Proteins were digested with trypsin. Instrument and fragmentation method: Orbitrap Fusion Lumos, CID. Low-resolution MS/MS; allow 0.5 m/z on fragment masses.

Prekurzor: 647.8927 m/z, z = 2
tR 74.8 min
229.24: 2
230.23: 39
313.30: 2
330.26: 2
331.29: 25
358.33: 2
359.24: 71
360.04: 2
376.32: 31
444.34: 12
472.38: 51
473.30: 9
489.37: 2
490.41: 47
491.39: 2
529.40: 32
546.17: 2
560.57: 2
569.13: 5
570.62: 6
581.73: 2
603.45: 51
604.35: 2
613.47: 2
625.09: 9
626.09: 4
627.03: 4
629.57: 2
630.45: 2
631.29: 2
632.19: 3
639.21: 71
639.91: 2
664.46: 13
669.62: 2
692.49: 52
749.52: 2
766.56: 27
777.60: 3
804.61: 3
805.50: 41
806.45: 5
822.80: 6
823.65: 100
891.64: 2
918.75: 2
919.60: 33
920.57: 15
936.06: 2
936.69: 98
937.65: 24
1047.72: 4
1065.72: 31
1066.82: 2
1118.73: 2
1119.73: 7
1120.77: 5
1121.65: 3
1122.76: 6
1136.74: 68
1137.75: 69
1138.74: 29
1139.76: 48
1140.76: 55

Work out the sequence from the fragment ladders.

Converting the precursor at m/z 647.8927 (2+) to neutral mass gives 1293.771 Da.

The y series goes from the C-terminus, and its starting value is water plus a proton (19.018):
y1 376.32: +357.30 = K(+229.16)
y2 490.41: +114.09 = N
y3 603.45: +113.04 = L/I
y4 766.56: +163.11 = Y
y5 823.65: +57.09 = G
y6 936.69: +113.04 = L/I
Subtracting the last y ion from MH+: 358.09 = E with the terminal +229.16

With a proton (1.007) as the starting point, the b ladder from the N-terminus reads:
b1 359.24: +358.23 = E with the terminal +229.16
b2 472.38: +113.14 = L/I
b3 529.40: +57.02 = G
b4 692.49: +163.09 = Y
b5 805.50: +113.01 = L/I
b6 919.60: +114.10 = N
The gap from the last b ion to the whole peptide (MH+, less water) is 357.17, which corresponds to K(+229.16)

(tmt)-ELGYLNK(tmt) is the matched peptide, and its calculated mass is 1293.770 Da. The ladders do not distinguish L from I.

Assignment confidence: firm, 99%
Fragment matches: 376.32 is y1; 490.41 is y2; 603.45 is y3; 766.56 is y4; 823.65 is y5; 936.69 is y6; 359.24 is b1; 472.38 is b2; 529.40 is b3; 692.49 is b4; 805.50 is b5; 919.60 is b6; 358.33 is y1-H2O; 331.29 is a1; 444.34 is a2; 664.46 is a4; 777.60 is a5; 891.64 is a6; 639.21 is prec-H2O^2; 360.04 is b1 iso1; 473.30 is b2 iso1; 491.39 is y2 iso1; 604.35 is y3 iso1; 920.57 is b6 iso1; 937.65 is y6 iso1